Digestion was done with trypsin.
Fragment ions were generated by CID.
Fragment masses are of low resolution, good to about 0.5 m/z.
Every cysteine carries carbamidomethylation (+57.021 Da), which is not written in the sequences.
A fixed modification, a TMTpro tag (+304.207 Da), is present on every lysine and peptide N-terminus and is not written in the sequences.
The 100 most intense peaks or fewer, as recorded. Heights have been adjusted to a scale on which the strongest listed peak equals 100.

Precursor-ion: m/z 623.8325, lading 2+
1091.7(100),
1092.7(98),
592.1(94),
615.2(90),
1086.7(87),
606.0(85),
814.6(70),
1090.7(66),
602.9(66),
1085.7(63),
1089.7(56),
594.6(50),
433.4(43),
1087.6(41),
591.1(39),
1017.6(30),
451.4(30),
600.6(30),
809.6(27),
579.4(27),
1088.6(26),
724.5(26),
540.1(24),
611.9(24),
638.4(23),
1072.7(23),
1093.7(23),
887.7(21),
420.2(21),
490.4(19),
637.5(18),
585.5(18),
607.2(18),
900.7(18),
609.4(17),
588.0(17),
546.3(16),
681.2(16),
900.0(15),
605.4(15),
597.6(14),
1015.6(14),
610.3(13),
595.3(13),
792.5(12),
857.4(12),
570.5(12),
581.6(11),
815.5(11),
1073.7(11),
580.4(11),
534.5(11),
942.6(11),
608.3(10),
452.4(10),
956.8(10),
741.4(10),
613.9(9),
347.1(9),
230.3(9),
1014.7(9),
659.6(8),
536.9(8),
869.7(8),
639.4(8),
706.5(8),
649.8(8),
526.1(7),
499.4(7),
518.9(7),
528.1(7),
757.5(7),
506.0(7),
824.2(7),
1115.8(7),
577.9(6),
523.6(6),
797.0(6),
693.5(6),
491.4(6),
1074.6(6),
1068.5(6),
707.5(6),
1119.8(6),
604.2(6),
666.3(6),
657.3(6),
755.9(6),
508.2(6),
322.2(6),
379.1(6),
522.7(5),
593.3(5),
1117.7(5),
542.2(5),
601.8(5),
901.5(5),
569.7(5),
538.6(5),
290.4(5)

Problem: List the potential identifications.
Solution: QGFSYQGR, high

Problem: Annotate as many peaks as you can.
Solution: y6 = 757.5, y7 = 814.6, b1 = 433.4, b2 = 490.4, b3 = 637.5, b4 = 724.5, b5 = 887.7, b6 = 1015.6, b7 = 1072.7, b4-H2O = 706.5, b5-H2O = 869.7, a3 = 609.4, precursor-H2O 2+ = 615.2, b2 isotope = 491.4, y7 isotope = 815.5, b7 isotope = 1073.7

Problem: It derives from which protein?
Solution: 28S rRNA (cytosine-C(5))-methyltransferase (NSUN5, Q96P11), residues 157 to 164.

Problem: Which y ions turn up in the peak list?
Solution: y6 and y7.

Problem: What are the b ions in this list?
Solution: b1, b2, b3, b4, b5, b6 and b7.